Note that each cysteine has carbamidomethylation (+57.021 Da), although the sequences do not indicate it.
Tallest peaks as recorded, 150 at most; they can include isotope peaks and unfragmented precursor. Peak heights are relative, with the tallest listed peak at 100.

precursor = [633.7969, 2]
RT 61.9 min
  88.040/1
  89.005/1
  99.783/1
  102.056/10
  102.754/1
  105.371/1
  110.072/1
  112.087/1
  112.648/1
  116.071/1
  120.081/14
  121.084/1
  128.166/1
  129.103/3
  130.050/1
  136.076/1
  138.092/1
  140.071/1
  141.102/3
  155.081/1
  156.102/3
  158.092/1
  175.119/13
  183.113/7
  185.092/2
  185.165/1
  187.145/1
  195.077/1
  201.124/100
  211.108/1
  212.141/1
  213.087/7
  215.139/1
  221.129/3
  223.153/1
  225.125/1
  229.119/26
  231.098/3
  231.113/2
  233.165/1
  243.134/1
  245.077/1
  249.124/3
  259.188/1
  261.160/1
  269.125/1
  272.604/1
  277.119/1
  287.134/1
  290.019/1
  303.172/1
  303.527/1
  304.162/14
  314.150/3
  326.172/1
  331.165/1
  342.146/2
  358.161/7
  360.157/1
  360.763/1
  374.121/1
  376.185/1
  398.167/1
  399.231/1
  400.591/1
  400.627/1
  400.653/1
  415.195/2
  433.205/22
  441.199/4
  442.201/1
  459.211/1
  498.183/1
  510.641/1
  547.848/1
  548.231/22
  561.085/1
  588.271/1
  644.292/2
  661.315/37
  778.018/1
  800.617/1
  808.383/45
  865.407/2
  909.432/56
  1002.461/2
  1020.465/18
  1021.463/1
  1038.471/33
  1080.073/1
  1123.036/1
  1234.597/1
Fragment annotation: a1+ at 88.040 | Imm-E at 102.056 | Imm-R-NH3 at 112.087 | Imm-F at 120.081 | Imm-F iso1 at 121.084 | y1-NH3+ at 158.092 | y1+ at 175.119 | a2+ at 201.124 | b2-H2O+ at 211.108 | int ET-H2O at 213.087 | int LE-CO at 215.139 | int TF-CO at 221.129 | int LE-H2O at 225.125 | b2+ at 229.119 | int ET at 231.098 | int TF-H2O at 231.113 | int FL-CO at 233.165 | int LE at 243.134 | int DE at 245.077 | int TF at 249.124 | int FL at 261.160 | y2-NH3+ at 287.134 | y2+ at 304.162 | y5++ at 331.165 | b3+ at 358.161 | int DEE at 374.121 | int FLD at 376.185 | y3-H2O+ at 415.195 | y3+ at 433.205 | b4-H2O+ at 441.199 | b4-H2O+ iso1 at 442.201 | b4+ at 459.211 | y4+ at 548.231 | b5-H2O+ at 588.271 | y5-NH3+ at 644.292 | y5+ at 661.315 | y6+ at 808.383 | y7+ at 909.432 | y8-H2O+ at 1020.465 | y8-H2O+ iso1 at 1021.463 | y8+ at 1038.471
Rank 1: DLETFLDEER
Assignment confidence: almost certain
PTMs: none
Theoretical neutral mass: 1265.5776 Da
Precursor error: +1.3 ppm
Matched intensity: 88%
Bond coverage: 8 of 9
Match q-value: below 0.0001
Neutral mass: 1265.579 Da

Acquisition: Derived from Schistosoma mansoni. Sample details: material: esophageal fragment; time: adult, 45 days after mouse infection. The digestion used trypsin.